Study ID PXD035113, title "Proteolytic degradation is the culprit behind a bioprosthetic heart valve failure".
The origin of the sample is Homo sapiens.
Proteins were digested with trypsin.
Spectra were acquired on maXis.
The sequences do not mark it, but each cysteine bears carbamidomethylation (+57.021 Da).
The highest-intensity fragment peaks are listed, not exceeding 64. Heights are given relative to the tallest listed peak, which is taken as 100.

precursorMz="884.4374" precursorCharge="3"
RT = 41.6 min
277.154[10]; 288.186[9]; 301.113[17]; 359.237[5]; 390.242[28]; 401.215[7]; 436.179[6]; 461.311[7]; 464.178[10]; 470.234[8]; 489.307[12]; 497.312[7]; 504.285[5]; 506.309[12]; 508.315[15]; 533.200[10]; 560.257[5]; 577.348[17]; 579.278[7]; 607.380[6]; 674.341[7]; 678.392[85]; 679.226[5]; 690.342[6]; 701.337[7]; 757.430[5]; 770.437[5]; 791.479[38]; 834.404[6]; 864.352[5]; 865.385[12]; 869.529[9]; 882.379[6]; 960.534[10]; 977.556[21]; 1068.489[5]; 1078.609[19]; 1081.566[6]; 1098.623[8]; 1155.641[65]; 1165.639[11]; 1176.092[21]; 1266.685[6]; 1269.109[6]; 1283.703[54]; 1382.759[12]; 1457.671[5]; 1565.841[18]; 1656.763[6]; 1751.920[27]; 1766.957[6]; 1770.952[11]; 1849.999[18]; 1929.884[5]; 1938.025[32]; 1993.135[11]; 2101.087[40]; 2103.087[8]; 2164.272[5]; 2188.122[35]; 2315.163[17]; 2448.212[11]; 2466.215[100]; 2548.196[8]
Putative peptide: NADYSYSVWKGGSASTWLTAFALR
Estimated confidence: near certain
Modified residues: none | Formula: C122H175N31O36 | Calculated monoisotopic mass: 2650.2816 Da | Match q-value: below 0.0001
Fragment assignments:
2466.215  y22
678.392  y6
2101.087  y19
791.479  y7
2188.122  y20
1938.025  y18
1751.920  y16
1176.092  y21²⁺
977.556  y8
1078.609  y9
1565.841  y15
301.113  b3
577.348  y5
506.309  y4
1165.639  y10
2448.212  y22-H2O
464.178  b4
960.534  y8-NH3
533.200  b5-H2O
359.237  y3